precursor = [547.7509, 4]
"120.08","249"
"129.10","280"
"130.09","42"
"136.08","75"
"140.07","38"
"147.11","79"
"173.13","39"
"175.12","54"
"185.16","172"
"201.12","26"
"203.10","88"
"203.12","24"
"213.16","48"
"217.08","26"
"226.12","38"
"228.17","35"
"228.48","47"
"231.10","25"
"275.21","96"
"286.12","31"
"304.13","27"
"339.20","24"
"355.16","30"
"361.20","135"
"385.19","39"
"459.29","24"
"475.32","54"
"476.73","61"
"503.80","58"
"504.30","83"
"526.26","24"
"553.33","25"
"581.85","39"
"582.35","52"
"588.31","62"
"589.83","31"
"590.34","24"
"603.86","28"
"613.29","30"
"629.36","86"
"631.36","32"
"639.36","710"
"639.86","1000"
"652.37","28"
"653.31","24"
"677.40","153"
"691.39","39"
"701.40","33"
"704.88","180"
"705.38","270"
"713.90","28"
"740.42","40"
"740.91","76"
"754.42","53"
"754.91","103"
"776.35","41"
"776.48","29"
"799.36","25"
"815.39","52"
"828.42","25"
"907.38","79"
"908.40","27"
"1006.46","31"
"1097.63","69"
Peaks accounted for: 175.12 (y1), 361.20 (y2), 613.29 (y4), 776.35 (y5), 907.38 (y6), 1006.46 (y7), 653.31 (y15³⁺), 231.10 (b2), 203.10 (a2), 136.08 (Imm-Y)
Possible sequences: {"TESEAREIEHVMYHDWR": "probable, 90%"}
Molecular formula: C94H138N28O31S
Monoisotopic mass: 2186.9804 Da
Precursor mass error: -2.7 ppm
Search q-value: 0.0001
Protein match: Small ribosomal subunit protein mS34 (MRPS34, P82930)
Protein positions: 124-140
Species: Homo sapiens
Residues whose order the peaks leave open: T1-E2, S3-H10, H14-D15

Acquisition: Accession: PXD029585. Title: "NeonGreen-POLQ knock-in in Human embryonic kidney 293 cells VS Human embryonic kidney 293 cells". The sample was sourced from Homo sapiens. Digestion: trypsin. Fragmentation was carried out by HCD, with Orbitrap Exploris 480 as the instrument.